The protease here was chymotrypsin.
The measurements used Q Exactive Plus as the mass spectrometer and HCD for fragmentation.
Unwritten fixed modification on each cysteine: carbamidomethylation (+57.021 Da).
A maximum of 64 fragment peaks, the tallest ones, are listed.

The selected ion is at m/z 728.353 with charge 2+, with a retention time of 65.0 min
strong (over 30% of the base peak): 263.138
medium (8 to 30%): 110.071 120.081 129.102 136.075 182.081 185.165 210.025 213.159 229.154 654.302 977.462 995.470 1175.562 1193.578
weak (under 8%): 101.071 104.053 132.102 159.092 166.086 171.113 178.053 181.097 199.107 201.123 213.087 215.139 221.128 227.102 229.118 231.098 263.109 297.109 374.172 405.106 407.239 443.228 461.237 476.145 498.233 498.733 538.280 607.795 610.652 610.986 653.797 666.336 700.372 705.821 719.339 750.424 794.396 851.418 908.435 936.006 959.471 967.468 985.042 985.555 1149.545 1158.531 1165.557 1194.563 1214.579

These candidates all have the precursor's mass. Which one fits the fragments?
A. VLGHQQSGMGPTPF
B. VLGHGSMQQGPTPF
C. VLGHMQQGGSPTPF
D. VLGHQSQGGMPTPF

Answer: C

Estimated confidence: confident
Fragment assignments: [(166.086, "y1"), (263.138, "y2"), (461.237, "y4"), (213.159, "b2"), (407.239, "b4"), (538.280, "b5"), (666.336, "b6"), (794.396, "b7"), (851.418, "b8"), (908.435, "b9"), (995.470, "b10"), (498.233, "b10^2+"), (1193.578, "b12"), (443.228, "y4-H2O"), (977.462, "b10-H2O"), (1175.562, "b12-H2O"), (185.165, "a2"), (171.113, "internal LG"), (181.097, "internal PT-H2O"), (199.107, "internal PT"), (101.071, "immonium Q"), (104.053, "immonium M"), (110.071, "immonium H"), (120.081, "immonium F"), (498.733, "b10^2+ 13C")]